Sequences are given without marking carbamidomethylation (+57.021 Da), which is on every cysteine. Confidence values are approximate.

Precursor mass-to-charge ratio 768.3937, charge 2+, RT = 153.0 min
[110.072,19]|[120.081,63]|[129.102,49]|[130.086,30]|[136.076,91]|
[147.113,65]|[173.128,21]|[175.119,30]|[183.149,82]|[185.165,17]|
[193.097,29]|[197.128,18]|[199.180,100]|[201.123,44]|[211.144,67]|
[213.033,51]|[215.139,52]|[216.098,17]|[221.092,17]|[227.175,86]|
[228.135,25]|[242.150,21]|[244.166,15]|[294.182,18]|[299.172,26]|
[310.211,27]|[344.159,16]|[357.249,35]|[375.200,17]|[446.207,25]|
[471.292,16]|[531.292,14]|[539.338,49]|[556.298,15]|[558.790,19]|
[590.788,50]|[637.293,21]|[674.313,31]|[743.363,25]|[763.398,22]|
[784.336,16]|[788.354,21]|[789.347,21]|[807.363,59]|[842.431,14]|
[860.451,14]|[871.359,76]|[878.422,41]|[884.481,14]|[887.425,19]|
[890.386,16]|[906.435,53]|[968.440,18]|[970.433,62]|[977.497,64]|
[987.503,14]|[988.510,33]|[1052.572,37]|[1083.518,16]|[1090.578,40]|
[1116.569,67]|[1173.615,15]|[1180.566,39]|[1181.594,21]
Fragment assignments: 175.119 [y1 +R], 637.293 [y5], 784.336 [y6 +M(+15.99)], 871.359 [y7 +S], 970.433 [y8 +V], 1083.518 [y9 +I], 1180.566 [y10 +P], 590.788 [y10(2+)], 227.175 [b2 +LL], 807.363 [y7-64], 906.435 [y8-64], 1116.569 [y10-64], 558.790 [y10-64(2+)], 199.180 [a2], 310.211 [PIV internal]
Sequence: LLEPIVSM(+15.99)SDM(+15.99)LR 99%
Theoretical neutral mass: 1534.7735 Da | Precursor error: -0.4 ppm | Matched intensity: 32% | Cleavages seen: 8 of 12 | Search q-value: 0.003 | Protein: Vacuolar protein sorting-associated protein 4B isoform X1 (vps4b, A0AC58GK36) | Residues: 522-534 | Species: Danio rerio | Neutral mass: 1534.773 Da
Probably co-isolated: LGQM(+15.99)IVDYENPLK [z=2] - 147.113 [y1], 299.172 [b3], 357.249 [y3], 446.207 [b4], 471.292 [y4], 763.398 [y6], 878.422 [y7], 977.497 [y8], 1090.578 [y9]

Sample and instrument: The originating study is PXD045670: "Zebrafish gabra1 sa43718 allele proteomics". The sample was obtained from Danio rerio. Sample conditions: material: whole brain homogenate. The peptides come from proteins digested with trypsin. MS/MS acquired on Q Exactive.